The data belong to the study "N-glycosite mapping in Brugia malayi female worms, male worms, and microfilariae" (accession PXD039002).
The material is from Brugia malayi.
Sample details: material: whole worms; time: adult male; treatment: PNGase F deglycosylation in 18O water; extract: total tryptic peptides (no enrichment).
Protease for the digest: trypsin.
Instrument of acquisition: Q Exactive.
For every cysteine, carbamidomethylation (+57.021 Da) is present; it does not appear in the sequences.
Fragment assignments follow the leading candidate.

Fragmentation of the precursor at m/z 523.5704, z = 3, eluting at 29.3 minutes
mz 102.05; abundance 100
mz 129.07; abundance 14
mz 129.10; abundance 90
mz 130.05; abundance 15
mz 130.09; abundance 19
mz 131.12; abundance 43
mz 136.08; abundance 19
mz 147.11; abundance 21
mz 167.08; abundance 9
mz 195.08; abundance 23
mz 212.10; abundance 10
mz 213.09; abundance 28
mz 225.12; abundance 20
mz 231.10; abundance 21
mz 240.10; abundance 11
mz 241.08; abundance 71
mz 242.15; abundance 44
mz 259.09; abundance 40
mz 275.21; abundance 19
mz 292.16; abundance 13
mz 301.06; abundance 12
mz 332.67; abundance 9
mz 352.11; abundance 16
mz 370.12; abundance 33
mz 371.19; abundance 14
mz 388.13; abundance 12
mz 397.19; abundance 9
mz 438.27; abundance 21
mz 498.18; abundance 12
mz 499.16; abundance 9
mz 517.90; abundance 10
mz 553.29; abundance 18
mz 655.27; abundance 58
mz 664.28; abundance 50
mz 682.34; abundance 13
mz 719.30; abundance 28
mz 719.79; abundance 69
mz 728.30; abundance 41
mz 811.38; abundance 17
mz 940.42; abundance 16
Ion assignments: 102.05 [imm(E)]; 129.10 [y_1-18]; 130.09 [y_1-17]; 136.08 [imm(Y)]; 147.11 [y_1]; 225.12 [b_2-17]; 231.10 [internal EE-28]; 241.08 [internal EE-18]; 242.15 [b_2]; 259.09 [internal EE]; 275.21 [y_2]; 292.16 [internal YK]; 332.67 [y_5-18^2+]; 370.12 [internal EEE-18]; 371.19 [b_3]; 388.13 [internal EEE]; 397.19 [y_6-18^2+]; 438.27 [y_3]; 517.90 [p-17^3+]; 655.27 [y_10-18^2+]; 664.28 [y_10^2+]; 682.34 [y_5]; 719.30 [y_11-18^2+]; 719.79 [y_11-17^2+]; 728.30 [y_11^2+]; 811.38 [y_6]; 940.42 [y_7]
Match: IQEEEEEDEYKK
ID confidence: high, 98%
PTMs: none
Error: +0.3 ppm
Explained intensity: 80%
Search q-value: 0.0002
Protein's organism: Brugia malayi
Measured neutral mass: 1567.689 Da
Order not fixed by the main ion series: D8-E9